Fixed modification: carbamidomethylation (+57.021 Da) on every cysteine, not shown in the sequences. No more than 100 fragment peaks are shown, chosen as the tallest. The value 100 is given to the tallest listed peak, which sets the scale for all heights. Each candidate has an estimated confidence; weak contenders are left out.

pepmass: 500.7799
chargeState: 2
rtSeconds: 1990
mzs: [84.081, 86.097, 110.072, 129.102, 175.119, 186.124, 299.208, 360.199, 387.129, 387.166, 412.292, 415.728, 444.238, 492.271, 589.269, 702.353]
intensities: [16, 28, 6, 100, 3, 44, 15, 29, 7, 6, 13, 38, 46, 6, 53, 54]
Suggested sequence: LGKINDQGR
Assignment confidence: 99%
Modifications: none
Mass error: -0.9 ppm
Bond coverage: 6 of 8
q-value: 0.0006
Protein match: Outer membrane protein H1 (oprH, Q88NM2)
Location: 69-77
Labelled peaks:
immonium K-17 84.081
immonium L/I 86.097
y1 175.119
int GK 186.124
b3 299.208
y3 360.199
b4 412.292
y7(2+) 415.728
y8(2+) 444.238
precursor-17(2+) 492.271
y5 589.269
y6 702.353

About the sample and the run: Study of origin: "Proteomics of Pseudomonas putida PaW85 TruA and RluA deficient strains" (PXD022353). The sample comes from Pseudomonas putida KT2440. The sample: strain: PaW85 (KT2440 isogenic); material: whole cells; genotype: wild type; medium: M9 glucose + casamino acids; time: mid-log phase. The enzyme used for digestion was trypsin. The peptides were measured on LTQ Orbitrap XL.